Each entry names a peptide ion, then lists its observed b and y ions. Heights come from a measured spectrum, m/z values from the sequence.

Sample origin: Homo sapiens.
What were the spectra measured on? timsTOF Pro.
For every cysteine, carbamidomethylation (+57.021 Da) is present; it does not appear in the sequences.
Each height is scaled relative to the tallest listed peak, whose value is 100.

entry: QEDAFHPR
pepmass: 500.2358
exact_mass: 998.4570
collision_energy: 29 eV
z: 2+
mass,I,Ion
373.14,75,b3
409.23,80,y3
444.17,66,b4
556.30,62,y4
627.34,100,y5
742.36,95,y6
871.41,50,y7

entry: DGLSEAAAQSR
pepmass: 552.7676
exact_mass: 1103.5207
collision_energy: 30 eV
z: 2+
mass,I,Ion
373.17,19,b4
390.21,15,y3
461.25,33,y4
502.21,29,b5
532.28,20,y5
573.25,10,b6
603.32,39,y6
715.33,8,b8
732.36,34,y7
819.40,100,y8
932.48,4,y9
989.50,10,y10

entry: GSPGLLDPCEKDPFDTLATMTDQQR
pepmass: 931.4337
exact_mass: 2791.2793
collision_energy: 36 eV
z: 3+
mass,I,Ion
299.14,54,b4
525.30,66,b6
546.26,28,y4
647.31,51,y5
757.35,77,b14++
762.36,56,y13++
778.35,41,y6
814.87,31,b15++
879.40,100,y7
921.93,35,b17++
950.44,57,y8
1007.97,93,b19++
1063.52,22,y9
1164.57,48,y10
1279.59,44,y11

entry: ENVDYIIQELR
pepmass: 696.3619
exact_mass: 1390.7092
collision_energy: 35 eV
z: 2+
mass,I,Ion
417.25,59,y3
458.19,59,b4
545.30,95,y4
621.25,62,b5
658.39,56,y5
734.34,43,b6
771.47,100,y6
934.54,85,y7
1049.56,72,y8
1148.63,86,y9

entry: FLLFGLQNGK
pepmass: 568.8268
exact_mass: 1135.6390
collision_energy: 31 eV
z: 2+
mass,I,Ion
318.18,43,y3
374.24,23,b3
521.31,52,b4
559.32,34,y5
616.34,100,y6
763.41,83,y7
876.49,39,y8

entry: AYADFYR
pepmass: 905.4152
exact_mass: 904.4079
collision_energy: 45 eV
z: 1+
mass,I,Ion
421.17,63,b4
485.25,75,y3
568.24,60,b5
671.31,100,y5
834.38,44,y6